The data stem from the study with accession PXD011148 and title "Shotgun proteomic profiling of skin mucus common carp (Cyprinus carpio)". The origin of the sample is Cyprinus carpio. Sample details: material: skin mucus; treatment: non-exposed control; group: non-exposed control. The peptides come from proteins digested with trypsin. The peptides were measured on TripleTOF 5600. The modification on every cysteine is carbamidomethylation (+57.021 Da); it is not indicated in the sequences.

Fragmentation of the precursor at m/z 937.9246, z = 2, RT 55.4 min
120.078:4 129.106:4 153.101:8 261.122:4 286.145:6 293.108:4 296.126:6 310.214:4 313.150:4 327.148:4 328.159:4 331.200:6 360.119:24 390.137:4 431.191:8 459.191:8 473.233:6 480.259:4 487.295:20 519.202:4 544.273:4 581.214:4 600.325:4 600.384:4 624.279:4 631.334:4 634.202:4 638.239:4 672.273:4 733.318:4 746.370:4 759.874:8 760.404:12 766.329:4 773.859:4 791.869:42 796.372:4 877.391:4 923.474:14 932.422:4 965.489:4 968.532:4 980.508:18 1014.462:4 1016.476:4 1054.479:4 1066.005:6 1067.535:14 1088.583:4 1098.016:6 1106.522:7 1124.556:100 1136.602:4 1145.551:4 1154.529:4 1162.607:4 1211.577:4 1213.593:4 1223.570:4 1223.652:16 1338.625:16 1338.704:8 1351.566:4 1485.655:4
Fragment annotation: 261.122 is int YP | 293.108 is b2 | 360.119 is int PM[+15.9949]D | 459.191 is int PM[+15.9949]DV | 487.295 is y5 | 600.384 is y6 | 759.874 is y15-CH4SO 2+ | 760.404 is y7 | 791.869 is y15 2+ | 923.474 is y8 | 980.508 is y9 | 1067.535 is y10 | 1106.522 is y11-H2O | 1124.556 is y11 | 1338.625 is y13 | 1485.655 is y14
Ranked matches:
1. EYPM[+15.9949]DVGSGYCLGVVGR	high
Modified residues: oxidation on M4; Calculated mass: 1873.8339 Da; Precursor mass error: +0.4 ppm; Matched intensity: 57%; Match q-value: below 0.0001; Neutral mass: 1873.835 Da; Order not shown by the fragments: E1-Y2, D5-V6, G13-R17